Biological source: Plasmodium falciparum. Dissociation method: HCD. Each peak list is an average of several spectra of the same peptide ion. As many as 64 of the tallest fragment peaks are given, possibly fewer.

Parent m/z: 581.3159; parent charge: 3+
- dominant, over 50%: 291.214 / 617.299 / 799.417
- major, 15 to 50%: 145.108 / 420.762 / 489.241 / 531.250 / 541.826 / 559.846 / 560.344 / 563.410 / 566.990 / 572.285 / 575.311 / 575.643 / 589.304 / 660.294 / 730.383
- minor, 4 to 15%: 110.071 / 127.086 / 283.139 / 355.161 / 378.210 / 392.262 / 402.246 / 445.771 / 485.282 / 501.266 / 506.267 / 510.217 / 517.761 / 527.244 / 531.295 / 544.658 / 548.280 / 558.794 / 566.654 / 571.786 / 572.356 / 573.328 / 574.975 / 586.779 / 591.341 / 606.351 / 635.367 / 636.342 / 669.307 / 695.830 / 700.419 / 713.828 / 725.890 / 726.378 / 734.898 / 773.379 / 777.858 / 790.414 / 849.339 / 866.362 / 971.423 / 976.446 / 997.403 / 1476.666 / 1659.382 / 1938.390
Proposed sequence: [iTRAQ4plex]-EQEELENYK[iTRAQ4plex]K[iTRAQ4plex] (near certain)
Modified residues: an iTRAQ 4-plex tag on the N-terminus, an iTRAQ 4-plex tag on K9 and an iTRAQ 4-plex tag on K10
Molecular formula: C68[13C]9H124N17[15N]3O25
Calculated monoisotopic mass: 1740.9259 Da
Explained intensity: 31%
Order not shown by the fragments: Q2-E3, N7-Y8
Annotation: whole tag at 145.108 | y1 at 291.214 | y4++ at 420.762 | y5++ at 485.282 | b3 at 531.250 | y6++ at 541.826 | y2 at 563.410 | precursor-H2O+++ at 575.311 | precursor-NH3+++ at 575.643 | y7++ at 606.351 | b4 at 660.294 | y9-H2O++ at 725.890 | y9++ at 734.898 | b5 at 773.379